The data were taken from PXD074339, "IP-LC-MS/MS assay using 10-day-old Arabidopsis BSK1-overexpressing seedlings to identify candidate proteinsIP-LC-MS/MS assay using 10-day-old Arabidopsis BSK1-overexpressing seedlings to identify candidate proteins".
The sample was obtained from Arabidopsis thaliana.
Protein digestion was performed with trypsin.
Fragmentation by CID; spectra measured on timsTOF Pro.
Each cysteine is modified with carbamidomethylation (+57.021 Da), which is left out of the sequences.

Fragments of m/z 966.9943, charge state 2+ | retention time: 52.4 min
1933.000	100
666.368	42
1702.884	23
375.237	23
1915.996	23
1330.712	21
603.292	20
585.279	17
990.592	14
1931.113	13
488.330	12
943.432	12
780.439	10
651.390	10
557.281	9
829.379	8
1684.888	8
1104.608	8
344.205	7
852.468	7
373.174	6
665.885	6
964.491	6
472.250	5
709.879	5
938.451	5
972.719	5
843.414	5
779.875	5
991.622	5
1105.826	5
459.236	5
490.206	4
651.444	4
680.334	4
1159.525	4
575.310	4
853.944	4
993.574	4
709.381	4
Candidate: MVLDGSPENPIEYITVR (confidence 99%)
PTMs: none
Molecular formula: C85H137N21O28S
Calculated mass: 1931.9663 Da
Mass error: +4.0 ppm
Precursor neutral mass: 1931.974 Da
Peak labels:
| m/z | ion |
|---|---|
| 344.21 | b3 |
| 373.17 | internal LDGS |
| 375.24 | y3 |
| 459.24 | b4 |
| 488.33 | y4 |
| 585.28 | b6-H2O |
| 603.29 | b6 |
| 651.39 | y5 |
| 680.33 | internal PENPIE |
| 709.38 | y12++ |
| 709.88 | y12++ iso1 |
| 780.44 | y6 |
| 829.38 | b8 |
| 843.41 | y15-NH3++ |
| 943.43 | b9 |
| 990.59 | y8 |
| 1104.61 | y9 |
| 1330.71 | y11 |
| 1684.89 | y15-H2O |
| 1702.88 | y15 |
| 1933.00 | p |